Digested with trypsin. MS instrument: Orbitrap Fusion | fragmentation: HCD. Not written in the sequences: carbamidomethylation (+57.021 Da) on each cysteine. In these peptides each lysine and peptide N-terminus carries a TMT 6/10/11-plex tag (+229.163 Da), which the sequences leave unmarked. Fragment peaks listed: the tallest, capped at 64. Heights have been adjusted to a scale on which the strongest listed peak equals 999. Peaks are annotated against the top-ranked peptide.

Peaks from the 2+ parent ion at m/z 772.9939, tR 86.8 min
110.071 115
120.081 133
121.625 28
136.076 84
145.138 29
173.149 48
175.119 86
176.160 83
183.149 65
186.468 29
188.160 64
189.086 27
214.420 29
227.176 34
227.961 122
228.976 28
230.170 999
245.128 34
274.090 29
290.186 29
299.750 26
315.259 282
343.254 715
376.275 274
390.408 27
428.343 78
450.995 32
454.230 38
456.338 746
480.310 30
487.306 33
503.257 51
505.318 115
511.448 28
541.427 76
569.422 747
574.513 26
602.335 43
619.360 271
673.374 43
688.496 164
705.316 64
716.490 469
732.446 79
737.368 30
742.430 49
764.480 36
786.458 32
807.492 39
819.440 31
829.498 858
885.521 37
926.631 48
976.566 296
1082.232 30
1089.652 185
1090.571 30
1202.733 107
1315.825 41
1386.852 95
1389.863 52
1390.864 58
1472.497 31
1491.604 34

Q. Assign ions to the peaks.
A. 120.081 = immonium F | 227.176 = int IL | 230.170 = cleaved tag | 245.128 = int FP | 315.259 = a1 | 343.254 = b1 | 376.275 = y1 | 428.343 = a2 | 454.230 = int PINE | 456.338 = b2 | 487.306 = y2-H2O | 505.318 = y2 | 541.427 = a3 | 569.422 = b3 | 602.335 = y3-NH3 | 619.360 = y3 | 688.496 = a4 | 716.490 = b4 | 732.446 = y4 | 764.480 = precursor-NH3++ | 829.498 = y5 | 926.631 = b6 | 976.566 = y6 | 1089.652 = y7 | 1202.733 = y8

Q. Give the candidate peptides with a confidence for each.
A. LILFPINEK
Conf.: 0.99

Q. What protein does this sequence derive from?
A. Large ribosomal subunit protein eL13 (RpL13, P41126), residues 123 to 131.